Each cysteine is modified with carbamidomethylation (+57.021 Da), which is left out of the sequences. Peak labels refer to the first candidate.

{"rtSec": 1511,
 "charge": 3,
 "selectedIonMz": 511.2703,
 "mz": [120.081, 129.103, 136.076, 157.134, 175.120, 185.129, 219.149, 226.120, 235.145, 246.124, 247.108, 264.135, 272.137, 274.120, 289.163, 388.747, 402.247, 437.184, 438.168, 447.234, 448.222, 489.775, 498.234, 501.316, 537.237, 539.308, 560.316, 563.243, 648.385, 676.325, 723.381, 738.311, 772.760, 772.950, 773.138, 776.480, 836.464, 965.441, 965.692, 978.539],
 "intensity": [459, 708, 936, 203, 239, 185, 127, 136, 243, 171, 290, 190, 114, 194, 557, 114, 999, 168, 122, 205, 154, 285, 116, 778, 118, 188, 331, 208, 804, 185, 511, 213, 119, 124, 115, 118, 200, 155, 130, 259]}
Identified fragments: imm. F = 120.081; imm. Y = 136.076; y1 = 175.120; a2 = 264.135; y3-NH3 = 272.137; b2-H2O = 274.120; y3 = 289.163; y7 2+ = 388.747; y4 = 402.247; b3-H2O = 437.184; b3-NH3 = 438.168; y9 2+ = 489.775; y5 = 501.316; b4-NH3 = 537.237; y10 2+ = 539.308; y6 = 648.385; b6-H2O = 738.311; y7 = 776.480; y9 = 978.539
Sequence: QYYVSDKFVIGGR, probability 99%
PTMs: none
Error: +3.9 ppm
Bonds covered: 8 of 12
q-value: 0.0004
Neutral mass: 1530.789 Da
Residues the ladder does not order: Q1-Y3, S5-D6
Likely co-fragmented peptide: ALIYLASNR/2 at m/z 510.80, with b2 = 185.129; y4 = 447.234; y5 = 560.316; y6 = 723.381; y7 = 836.464

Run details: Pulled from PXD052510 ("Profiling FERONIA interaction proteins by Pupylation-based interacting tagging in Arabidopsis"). The sample was taken from Arabidopsis thaliana. Sample conditions: strain: Col-0; extract: anti-FLAG immunoprecipitation of pupylated proteins. For digestion, trypsin was used. Peptides were fragmented with HCD and the spectra were recorded on Orbitrap Fusion Lumos.